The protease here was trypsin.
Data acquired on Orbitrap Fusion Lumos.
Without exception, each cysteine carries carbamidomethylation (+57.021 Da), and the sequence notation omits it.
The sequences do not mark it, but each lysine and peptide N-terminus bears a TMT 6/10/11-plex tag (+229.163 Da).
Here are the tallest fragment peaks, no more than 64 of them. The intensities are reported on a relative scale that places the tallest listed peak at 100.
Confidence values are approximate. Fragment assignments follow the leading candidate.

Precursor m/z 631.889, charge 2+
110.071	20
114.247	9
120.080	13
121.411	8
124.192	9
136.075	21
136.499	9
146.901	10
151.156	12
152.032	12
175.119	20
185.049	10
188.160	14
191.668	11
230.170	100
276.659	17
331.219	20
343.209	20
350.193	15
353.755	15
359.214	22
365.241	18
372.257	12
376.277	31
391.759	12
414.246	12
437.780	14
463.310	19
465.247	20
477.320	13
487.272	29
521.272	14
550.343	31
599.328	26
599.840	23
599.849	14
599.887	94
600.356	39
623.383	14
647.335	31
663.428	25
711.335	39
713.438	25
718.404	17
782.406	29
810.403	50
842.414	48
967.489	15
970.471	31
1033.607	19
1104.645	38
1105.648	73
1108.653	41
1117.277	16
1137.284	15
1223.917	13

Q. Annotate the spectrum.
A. 230.170 intact tag, 331.219 a1, 359.214 b1, 376.277 y1, 463.310 y2, 487.272 b2, 550.343 y3, 600.356 b3, 623.383 precursor-NH3++, 663.428 y4, 713.438 b4

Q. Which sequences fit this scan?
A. EQLLSSK
ID confidence: 95%